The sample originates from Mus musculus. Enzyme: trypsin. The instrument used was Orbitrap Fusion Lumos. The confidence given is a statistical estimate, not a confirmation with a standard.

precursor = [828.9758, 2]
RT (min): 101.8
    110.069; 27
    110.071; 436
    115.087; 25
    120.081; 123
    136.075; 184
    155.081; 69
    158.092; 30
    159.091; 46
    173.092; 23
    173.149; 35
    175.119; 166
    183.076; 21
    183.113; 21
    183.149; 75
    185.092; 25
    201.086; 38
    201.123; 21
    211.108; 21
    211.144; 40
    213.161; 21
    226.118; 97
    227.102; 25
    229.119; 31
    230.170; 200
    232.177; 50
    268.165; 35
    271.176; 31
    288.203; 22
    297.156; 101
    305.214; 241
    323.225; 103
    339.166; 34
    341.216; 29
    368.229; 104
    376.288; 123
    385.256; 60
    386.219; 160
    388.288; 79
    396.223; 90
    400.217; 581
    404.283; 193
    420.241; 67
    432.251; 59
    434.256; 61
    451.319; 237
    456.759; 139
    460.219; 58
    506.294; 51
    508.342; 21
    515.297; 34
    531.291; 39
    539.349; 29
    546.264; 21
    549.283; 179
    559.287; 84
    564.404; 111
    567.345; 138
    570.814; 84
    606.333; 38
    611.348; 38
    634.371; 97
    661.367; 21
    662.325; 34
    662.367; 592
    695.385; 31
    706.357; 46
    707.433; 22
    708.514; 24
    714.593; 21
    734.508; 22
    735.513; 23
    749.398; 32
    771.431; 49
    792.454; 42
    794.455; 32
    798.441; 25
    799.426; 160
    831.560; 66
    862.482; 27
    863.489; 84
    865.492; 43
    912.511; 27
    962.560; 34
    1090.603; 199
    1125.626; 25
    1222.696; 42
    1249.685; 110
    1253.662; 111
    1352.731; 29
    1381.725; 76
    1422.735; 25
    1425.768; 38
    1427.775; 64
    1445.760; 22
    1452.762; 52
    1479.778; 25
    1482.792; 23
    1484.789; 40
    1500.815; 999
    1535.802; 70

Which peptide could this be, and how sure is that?
[TMTpro]-VYPQAVYFPIR
Match confidence: very high

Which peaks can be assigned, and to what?
imm(F) 120.081; imm(Y) 136.075; y1-NH3 158.092; y1 175.119; y2-NH3 271.176; y2 288.203; int(PQA) 297.156; intact tag 305.214; y3-NH3 368.229; a1 376.288; y3 385.256; int(PQAV) 396.223; b1 404.283; int(YPQA) 460.219; y4-NH3 515.297; a2 539.349; int(PQAVY) 559.287; b2 567.345; y5 695.385; int(PQAVYF) 706.357; b4 792.454; y6 794.455; b5 863.489; y7 865.492; b6 962.560; y9 1090.603; b7 1125.626; y10 1253.662; b9-NH3 1352.731